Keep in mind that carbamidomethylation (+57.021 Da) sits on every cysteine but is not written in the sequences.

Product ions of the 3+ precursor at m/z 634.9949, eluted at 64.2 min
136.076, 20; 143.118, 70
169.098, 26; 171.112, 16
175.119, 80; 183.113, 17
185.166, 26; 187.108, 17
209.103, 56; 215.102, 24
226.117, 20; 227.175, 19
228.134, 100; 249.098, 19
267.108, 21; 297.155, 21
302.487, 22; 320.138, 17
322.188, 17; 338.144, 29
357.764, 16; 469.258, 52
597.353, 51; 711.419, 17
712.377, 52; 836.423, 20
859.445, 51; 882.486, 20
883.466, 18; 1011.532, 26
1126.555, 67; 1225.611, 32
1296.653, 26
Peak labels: int. AV-CO (143.118); int. AV (171.112); y1 (175.119); int. VN[Deamidated]-CO (187.108); int. HA (209.103); int. VN[Deamidated] (215.102); b3 (228.134); int. EH-H2O (249.098); int. EH (267.108); int. EHA-H2O (320.138); y2 (322.188); int. EHA (338.144); y3 (469.258); y4 (597.353); y5 (712.377); y7 (882.486); y8 (1011.532); y9 (1126.555); y10 (1225.611); y11 (1296.653)
Putative peptide: GAVIEHAVN[Deamidated]EGLDKFFR (almost certain)
Formula: C86H131N23O26
Calculated monoisotopic mass: 1901.9636 Da
Precursor error: -0.4 ppm
Bonds covered: 11 of 16
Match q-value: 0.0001
Precursor neutral mass: 1901.963 Da
Stretches of unproven order: G1-V3, I4-H6, G11-L12

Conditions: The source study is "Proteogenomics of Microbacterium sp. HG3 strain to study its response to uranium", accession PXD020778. The material is from Microbacterium sp. Conditions of this sample: strain: HG3. Enzyme: trypsin. Instrument: Q Exactive HF.